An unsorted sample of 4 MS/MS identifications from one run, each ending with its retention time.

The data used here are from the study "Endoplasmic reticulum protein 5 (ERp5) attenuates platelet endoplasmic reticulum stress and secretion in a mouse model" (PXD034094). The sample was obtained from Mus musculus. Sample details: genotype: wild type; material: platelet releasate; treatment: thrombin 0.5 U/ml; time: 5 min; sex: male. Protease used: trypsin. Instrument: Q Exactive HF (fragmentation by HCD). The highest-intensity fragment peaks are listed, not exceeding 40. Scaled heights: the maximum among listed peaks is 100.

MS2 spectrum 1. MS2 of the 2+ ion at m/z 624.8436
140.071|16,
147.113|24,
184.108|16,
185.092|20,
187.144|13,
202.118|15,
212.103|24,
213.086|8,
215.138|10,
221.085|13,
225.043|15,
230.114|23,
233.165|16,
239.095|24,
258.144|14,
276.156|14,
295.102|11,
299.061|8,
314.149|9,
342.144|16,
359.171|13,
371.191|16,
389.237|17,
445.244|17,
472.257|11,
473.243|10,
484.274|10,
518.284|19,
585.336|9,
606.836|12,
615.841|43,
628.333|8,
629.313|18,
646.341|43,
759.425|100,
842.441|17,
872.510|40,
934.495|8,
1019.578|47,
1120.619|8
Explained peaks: 147.113 is y1 | 276.156 is y2 | 389.237 is y3 | 518.284 is y4 | 646.341 is y5 | 759.425 is y6 | 872.510 is y7 | 1019.578 is y8 | 1120.619 is y9 | 230.114 is b2 | 258.144 is y2-H2O | 628.333 is y5-H2O | 629.313 is y5-NH3 | 212.103 is b2-H2O | 213.086 is b2-NH3 | 359.171 is b3-H2O | 472.257 is b4-H2O | 473.243 is b4-NH3 | 585.336 is b5-H2O | 842.441 is b7-H2O | 202.118 is a2 | 615.841 is p-H2O^2 | 371.191 is internal IQE | 484.274 is internal IIQE
Proposed peptide: QTFIIQELEK, probability 99%
RT (min): 57.4

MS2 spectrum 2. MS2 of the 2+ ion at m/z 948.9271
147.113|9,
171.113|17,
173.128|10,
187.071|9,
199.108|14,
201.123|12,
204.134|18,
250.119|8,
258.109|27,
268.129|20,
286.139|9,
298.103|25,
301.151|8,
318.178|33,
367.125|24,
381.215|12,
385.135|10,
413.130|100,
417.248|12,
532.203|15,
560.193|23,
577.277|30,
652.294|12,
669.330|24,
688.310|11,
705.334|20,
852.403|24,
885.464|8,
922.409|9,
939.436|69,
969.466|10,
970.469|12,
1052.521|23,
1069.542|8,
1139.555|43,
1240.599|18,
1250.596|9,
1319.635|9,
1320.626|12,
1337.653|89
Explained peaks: 147.113 is y1 | 204.134 is y2 | 318.178 is y3 | 417.248 is y4 | 577.277 is y5 | 705.334 is y6 | 852.403 is y7 | 939.436 is y8 | 1052.521 is y9 | 1139.555 is y10 | 1240.599 is y11 | 1337.653 is y12 | 669.330 is y12^2 | 298.103 is b3 | 413.130 is b4 | 301.151 is y3-NH3 | 688.310 is y6-NH3 | 922.409 is y8-NH3 | 1319.635 is y12-H2O | 1320.626 is y12-NH3 | 385.135 is a4 | 171.113 is internal PT-CO | 173.128 is internal SL-CO | 187.071 is internal DA | 199.108 is internal PT | 201.123 is internal SL | 268.129 is internal PTS-H2O | 286.139 is internal PTS
Proposed peptide: (-17.03)-QDADFPTSLSFQC(+57.02)VNGK, probability 99%
RT (min): 62.6

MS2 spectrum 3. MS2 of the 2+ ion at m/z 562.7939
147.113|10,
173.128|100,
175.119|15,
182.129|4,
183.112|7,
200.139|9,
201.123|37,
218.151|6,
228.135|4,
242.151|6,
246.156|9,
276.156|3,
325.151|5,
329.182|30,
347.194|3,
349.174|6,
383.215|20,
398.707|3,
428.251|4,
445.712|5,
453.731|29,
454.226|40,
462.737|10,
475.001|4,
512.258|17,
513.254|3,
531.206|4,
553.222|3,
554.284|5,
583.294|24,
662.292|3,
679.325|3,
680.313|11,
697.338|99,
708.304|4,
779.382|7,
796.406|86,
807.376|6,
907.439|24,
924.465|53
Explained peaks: 175.119 is y1 | 246.156 is y2 | 383.215 is y3 | 512.258 is y4 | 583.294 is y5 | 697.338 is y6 | 349.174 is y6^2 | 796.406 is y7 | 398.707 is y7^2 | 924.465 is y8 | 462.737 is y8^2 | 201.123 is b2 | 329.182 is b3 | 428.251 is b4 | 679.325 is y6-H2O | 680.313 is y6-NH3 | 779.382 is y7-NH3 | 907.439 is y8-NH3 | 453.731 is y8-H2O^2 | 454.226 is y8-NH3^2 | 183.112 is b2-H2O | 173.128 is a2 | 554.284 is p-NH3^2 | 200.139 is internal QV-CO | 228.135 is internal QV | 242.151 is internal LQ
Proposed peptide: SLQVNAEHAR, probability 99%
RT (min): 25.7

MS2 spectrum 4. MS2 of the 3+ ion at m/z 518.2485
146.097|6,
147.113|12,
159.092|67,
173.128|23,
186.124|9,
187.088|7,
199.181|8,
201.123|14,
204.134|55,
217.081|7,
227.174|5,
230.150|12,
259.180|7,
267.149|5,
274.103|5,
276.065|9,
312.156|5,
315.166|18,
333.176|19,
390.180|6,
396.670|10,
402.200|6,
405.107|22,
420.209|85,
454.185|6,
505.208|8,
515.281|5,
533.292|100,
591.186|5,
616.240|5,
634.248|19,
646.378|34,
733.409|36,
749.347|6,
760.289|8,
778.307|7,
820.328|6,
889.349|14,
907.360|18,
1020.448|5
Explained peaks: 147.113 is y1 | 204.134 is y2 | 333.176 is y3 | 420.209 is y4 | 533.292 is y5 | 267.149 is y5^2 | 646.378 is y6 | 733.409 is y7 | 230.150 is b2 | 390.180 is b3 | 505.208 is b4 | 634.248 is b5 | 820.328 is b6 | 907.360 is b7 | 454.185 is b7^2 | 1020.448 is b8 | 186.124 is y2-H2O | 315.166 is y3-H2O | 402.200 is y4-H2O | 515.281 is y5-H2O | 616.240 is b5-H2O | 889.349 is b7-H2O | 173.128 is internal SI-CO | 199.181 is internal II-CO | 201.123 is internal SI | 217.081 is internal SE | 227.174 is internal II | 274.103 is internal SEG | 276.065 is internal C(+57.02)D | 405.107 is internal C(+57.02)DE | 591.186 is internal C(+57.02)DEW | 159.092 is imm(W)
Proposed peptide: TKC(+57.02)DEWSIISEGK, probability 99%
RT (min): 45.7